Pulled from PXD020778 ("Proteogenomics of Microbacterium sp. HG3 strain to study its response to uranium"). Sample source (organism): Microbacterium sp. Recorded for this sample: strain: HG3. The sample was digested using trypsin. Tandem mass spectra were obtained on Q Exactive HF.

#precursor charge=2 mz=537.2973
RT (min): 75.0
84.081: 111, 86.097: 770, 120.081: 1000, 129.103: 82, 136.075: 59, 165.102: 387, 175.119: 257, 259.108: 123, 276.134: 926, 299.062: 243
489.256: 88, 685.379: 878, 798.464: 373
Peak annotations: 86.097 = Imm-L/I; 120.081 = Imm-F; 175.119 = y1; 259.108 = b2-17; 276.134 = b2; 489.256 = y4; 685.379 = y6; 798.464 = y7
Candidate: FQLPVAGWR
How sure: 99%
Elemental formula: C52H76N14O11 | Precursor error: -1.6 ppm | Intensity explained: 83% | Neutral mass: 1072.580 Da | Stretches of unproven order: F1-Q2, P4-V5, A6-W8